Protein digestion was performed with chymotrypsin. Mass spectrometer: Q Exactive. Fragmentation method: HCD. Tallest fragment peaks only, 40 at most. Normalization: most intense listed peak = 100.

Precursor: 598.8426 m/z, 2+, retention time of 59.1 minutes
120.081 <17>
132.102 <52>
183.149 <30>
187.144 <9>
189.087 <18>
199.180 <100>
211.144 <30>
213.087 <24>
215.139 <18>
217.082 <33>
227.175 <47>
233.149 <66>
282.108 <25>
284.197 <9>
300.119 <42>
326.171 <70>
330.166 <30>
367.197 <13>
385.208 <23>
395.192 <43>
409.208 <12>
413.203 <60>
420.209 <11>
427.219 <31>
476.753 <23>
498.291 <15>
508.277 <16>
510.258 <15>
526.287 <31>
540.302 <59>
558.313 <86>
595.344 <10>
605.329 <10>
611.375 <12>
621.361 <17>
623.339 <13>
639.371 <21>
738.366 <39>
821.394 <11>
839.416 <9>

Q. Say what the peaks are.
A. 132.102 (y1 +L) | 233.149 (y2 +T) | 558.313 (y5 +PLD) | 227.175 (b2 +IL) | 526.287 (b5 +PDS) | 639.371 (b6 +L) | 215.139 (y2-H2O) | 330.166 (y3-H2O) | 540.302 (y5-H2O) | 508.277 (b5-H2O) | 621.361 (b6-H2O) | 199.180 (a2) | 498.291 (a5) | 611.375 (a6) | 183.149 (internal-LP-CO) | 189.087 (internal-DT-CO) | 211.144 (internal-LP) | 213.087 (internal-PD) | 217.082 (internal-DT) | 282.108 (internal-PDS-H2O) | 300.119 (internal-PDS) | 326.171 (internal-LPD) | 413.203 (internal-LPDS) | 427.219 (internal-PLDT) | 510.258 (internal-PDSLP) | 623.339 (internal-PDSLPL)

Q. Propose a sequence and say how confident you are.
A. ILPDSLPLDTL (0.98)

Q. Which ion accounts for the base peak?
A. That peak, m/z 199.180, is a2: the first 2 residues (IL), charge 1+, minus CO.